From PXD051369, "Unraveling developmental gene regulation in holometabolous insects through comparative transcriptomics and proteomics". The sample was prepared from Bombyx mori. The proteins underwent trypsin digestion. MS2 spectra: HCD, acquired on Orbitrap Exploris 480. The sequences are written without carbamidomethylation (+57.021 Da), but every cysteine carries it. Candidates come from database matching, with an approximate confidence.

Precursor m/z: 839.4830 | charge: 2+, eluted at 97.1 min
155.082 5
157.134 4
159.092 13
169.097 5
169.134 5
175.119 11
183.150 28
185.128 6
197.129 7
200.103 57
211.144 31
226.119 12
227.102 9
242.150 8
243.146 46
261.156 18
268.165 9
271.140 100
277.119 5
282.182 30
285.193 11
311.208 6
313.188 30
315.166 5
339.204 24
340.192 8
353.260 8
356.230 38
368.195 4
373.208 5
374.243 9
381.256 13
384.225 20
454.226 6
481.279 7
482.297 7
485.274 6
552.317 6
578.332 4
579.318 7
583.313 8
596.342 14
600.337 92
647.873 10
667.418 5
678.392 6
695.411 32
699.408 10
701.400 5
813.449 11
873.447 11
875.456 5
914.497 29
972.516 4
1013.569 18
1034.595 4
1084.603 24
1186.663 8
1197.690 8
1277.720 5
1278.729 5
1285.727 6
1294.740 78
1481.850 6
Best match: AAGALPLAVTNVPEINK [confident, 99%]
Formula: C75H128N20O23 | Monoisotopic mass: 1676.9461 Da | Error: +3.2 ppm | Matched intensity: 81% | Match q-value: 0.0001
Ions assigned: 261.156 (y2) | 374.243 (y3) | 600.337 (y5) | 699.408 (y6) | 813.449 (y7) | 914.497 (y8) | 1013.569 (y9) | 1084.603 (y10) | 1197.690 (y11) | 1294.740 (y12) | 647.873 (y12++) | 200.103 (b3) | 271.140 (b4) | 384.225 (b5) | 481.279 (b6) | 243.146 (y2-H2O) | 356.230 (y3-H2O) | 485.274 (y4-H2O) | 583.313 (y5-NH3) | 1277.720 (y12-NH3) | 695.411 (y13-H2O++) | 157.134 (int AL-CO) | 169.134 (int VP-CO) | 183.150 (int LP-CO) | 185.128 (int AL) | 197.129 (int VP) | 211.144 (int LP) | 227.102 (int PE) | 242.150 (int GAL) | 282.182 (int ALP) | 313.188 (int AGAL) | 315.166 (int VTN) | 339.204 (int GALP) | 482.297 (int PLAVT) | 596.342 (int PLAVTN) | 1278.729 (y12-NH3 M+1)